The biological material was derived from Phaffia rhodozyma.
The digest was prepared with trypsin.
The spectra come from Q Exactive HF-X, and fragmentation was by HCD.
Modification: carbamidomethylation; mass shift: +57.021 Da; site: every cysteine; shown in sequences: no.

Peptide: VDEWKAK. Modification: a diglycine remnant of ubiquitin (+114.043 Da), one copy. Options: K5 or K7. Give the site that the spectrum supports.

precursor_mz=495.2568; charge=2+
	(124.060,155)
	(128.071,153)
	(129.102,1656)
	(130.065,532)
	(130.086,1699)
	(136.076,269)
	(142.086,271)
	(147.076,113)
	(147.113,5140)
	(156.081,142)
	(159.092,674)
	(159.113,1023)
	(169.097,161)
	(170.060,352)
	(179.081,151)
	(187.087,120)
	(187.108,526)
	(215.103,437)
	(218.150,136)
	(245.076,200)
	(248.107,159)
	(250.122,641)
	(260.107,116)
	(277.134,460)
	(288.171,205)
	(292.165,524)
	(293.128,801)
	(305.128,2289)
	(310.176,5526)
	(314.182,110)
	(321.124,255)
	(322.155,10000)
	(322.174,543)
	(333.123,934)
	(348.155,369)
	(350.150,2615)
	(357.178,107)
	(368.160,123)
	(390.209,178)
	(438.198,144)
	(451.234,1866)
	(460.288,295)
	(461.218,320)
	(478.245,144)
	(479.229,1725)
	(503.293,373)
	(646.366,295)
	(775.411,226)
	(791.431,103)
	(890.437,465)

A fit to y1 at 147.113 and y2 at 218.150 is obtained with K5 and not with K7. K5 is the site: VDEWK[GG]AK.

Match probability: 99%
Peaks accounted for:
y1	147.113
y1-17	130.086
y1-18	129.102
immonium W	159.092
a2	187.108
y6	890.437
b2	215.103
y3	460.288
y4	646.366
y5	775.411
y2	218.150